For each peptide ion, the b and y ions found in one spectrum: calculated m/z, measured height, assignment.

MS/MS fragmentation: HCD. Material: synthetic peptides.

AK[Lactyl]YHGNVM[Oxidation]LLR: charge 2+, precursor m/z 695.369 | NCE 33
175.119	40 <y1>,
272.160	100 <b2>,
288.203	8 <y2>,
401.287	11 <y3>,
435.224	26 <b3>,
478.261	47 <y8 2+>,
495.229	4 <b8 2+>,
548.323	6 <y4>,
559.792	28 <y9 2+>,
572.283	13 <b4>,
629.304	6 <b5>,
659.850	12 <y10 2+>,
743.347	11 <b6>,
761.434	11 <y6>,
818.455	69 <y7>,
842.416	10 <b7>,
955.514	47 <y8>,
989.451	7 <b8>,
1102.535	5 <b9>,
1118.578	36 <y9>

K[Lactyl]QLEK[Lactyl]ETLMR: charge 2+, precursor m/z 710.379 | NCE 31
175.119	32 <y1>,
306.159	15 <y2>,
329.182	64 <b2>,
419.243	9 <y3>,
425.229	9 <y6 2+>,
442.266	23 <b3>,
520.291	13 <y4>,
546.292	6 <y8 2+>,
571.309	9 <b4>,
610.321	3 <y9 2+>,
623.323	1 <b9 2+>,
649.334	24 <y5>,
771.425	1 <b5>,
849.450	43 <y6>,
978.492	47 <y7>,
1091.577	100 <y8>,
1219.635	15 <y9>,
1245.640	1 <b9>

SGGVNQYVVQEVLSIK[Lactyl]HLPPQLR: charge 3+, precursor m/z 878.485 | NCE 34
145.061	6 <b2>,
175.119	36 <y1>,
202.082	22 <b3>,
288.203	3 <y2>,
301.151	9 <b4>,
415.194	5 <b5>,
513.314	6 <y4>,
543.252	3 <b6>,
610.367	100 <y5>,
630.875	5 <y10 2+>,
687.417	3 <y11 2+>,
723.451	15 <y6>,
801.472	4 <y13 2+>,
805.384	5 <b8>,
860.510	25 <y7>,
865.502	5 <y14 2+>,
915.036	15 <y15 2+>,
964.570	7 <y16 2+>,
1046.102	4 <y17 2+>,
1060.626	23 <y8>,
1173.710	8 <y9>,
1260.742	23 <y10>,
1373.826	16 <y11>,
1472.895	7 <y12>,
1601.937	5 <y13>,
1729.996	3 <y14>

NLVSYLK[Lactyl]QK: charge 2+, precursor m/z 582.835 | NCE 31
147.113	13 <y1>,
228.134	100 <b2>,
275.171	19 <y2>,
327.203	58 <b3>,
376.221	3 <y5 2+>,
414.235	3 <b4>,
469.271	1 <y7 2+>,
475.287	28 <y3>,
588.372	21 <y4>,
751.435	21 <y5>,
838.467	96 <y6>,
937.535	86 <y7>